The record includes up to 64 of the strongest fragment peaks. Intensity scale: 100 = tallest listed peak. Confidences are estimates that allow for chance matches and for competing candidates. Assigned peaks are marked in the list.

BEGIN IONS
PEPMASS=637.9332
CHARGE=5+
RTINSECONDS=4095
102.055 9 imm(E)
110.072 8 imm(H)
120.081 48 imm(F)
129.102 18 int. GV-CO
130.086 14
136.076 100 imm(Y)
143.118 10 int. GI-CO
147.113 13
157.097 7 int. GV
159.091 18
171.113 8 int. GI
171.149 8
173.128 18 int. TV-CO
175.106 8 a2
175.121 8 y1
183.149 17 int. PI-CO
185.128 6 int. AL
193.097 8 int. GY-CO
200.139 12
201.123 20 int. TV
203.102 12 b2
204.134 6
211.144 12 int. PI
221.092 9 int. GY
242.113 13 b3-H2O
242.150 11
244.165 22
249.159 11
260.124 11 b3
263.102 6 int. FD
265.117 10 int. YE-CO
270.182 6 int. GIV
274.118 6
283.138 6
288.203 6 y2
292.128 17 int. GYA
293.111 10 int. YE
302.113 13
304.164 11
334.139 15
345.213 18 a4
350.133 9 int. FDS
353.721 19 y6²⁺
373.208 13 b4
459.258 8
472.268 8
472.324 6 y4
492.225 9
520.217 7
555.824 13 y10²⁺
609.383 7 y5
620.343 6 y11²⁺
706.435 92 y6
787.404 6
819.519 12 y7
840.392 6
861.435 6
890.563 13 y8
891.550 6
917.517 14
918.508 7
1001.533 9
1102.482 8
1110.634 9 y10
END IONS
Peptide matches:
* TTGIVFDSGDGVSHTVPIYEGYALPHAILR (prob. 90%)
Modified residues: none; Monoisotopic mass: 3184.6193 Da; Precursor error: +3.2 ppm; Measured neutral mass: 3184.630 Da

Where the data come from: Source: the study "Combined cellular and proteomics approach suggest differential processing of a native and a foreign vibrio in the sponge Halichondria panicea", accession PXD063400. The sample: organism: Halichondria panicea; material: dissociated sponge cells. Protease for the digest: trypsin. Setup: Q Exactive Plus, HCD.